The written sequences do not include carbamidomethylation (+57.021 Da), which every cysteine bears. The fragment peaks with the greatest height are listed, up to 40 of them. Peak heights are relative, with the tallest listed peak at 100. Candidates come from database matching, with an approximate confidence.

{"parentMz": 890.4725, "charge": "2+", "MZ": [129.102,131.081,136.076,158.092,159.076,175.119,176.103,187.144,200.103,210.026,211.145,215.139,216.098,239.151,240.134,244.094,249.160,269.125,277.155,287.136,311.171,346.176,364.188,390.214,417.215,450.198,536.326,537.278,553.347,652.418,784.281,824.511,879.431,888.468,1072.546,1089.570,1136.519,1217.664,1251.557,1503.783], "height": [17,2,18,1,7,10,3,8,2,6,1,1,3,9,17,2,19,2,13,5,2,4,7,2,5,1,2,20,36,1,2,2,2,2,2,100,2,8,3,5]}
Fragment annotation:
- 131.081: SA-CO internal
- 136.076: imm Y
- 158.092: y1-NH3
- 159.076: SA internal
- 175.119: y1
- 200.103: AQ internal
- 211.145: PL internal
- 216.098: SQ internal
- 249.160: a2
- 269.125: SAQ-H2O internal
- 277.155: b2
- 287.136: SAQ internal
- 346.176: b3-H2O
- 364.188: b3
- 417.215: b4-H2O
- 537.278: y4
- 879.431: y7
- 1072.546: y9-NH3
- 1089.570: y9
- 1217.664: y10
- 1503.783: y13
Best candidate: YLSAQKPLLNDSQFR
ID confidence: 99%
Mods: none; Monoisotopic mass: 1778.9315 Da; Share of listed intensity explained: 67%; Species: Mus musculus; Observed mass: 1778.930 Da

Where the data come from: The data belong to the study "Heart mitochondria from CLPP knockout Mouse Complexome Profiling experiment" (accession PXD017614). Species sampled: Mus musculus. Conditions of this sample: material: heart mitochondria; extract: digitonin, BN-PAGE gel slices. Protease: trypsin. Instrument of acquisition: Q Exactive. Peaks come from MaxQuant's processed lists, in which most multiply charged fragments are given as 1+.